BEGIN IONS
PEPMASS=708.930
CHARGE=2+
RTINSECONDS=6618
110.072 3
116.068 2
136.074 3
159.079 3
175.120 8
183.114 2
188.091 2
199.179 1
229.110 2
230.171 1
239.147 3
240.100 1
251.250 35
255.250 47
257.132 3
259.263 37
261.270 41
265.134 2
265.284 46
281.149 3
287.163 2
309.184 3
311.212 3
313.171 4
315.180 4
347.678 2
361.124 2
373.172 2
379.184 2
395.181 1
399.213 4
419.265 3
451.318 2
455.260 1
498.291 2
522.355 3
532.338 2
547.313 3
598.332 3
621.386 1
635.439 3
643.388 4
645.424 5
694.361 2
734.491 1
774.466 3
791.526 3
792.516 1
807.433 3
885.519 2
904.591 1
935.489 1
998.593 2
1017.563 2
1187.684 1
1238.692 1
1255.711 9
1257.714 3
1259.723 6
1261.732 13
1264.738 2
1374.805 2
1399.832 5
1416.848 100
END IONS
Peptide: [TMTpro]-NLLEQNLIR, toss-up
Measured neutral mass: 1415.845 Da
Interpreted peaks: 175.120 (y1), 419.265 (b1), 532.338 (b2), 643.388 (y5), 645.424 (b3), 774.466 (b4), 885.519 (y7), 998.593 (y8), 1416.848 (precursor)

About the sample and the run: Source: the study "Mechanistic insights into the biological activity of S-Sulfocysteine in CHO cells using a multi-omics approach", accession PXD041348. The sample was prepared from Cricetulus griseus. Sample conditions: run type: fraction series; strain: CHO-K1 GS; material: cells; extract: tryptic peptides, high pH reversed-phase fraction; fraction: fraction 3. The digest was prepared with trypsin. The data come from timsTOF Pro.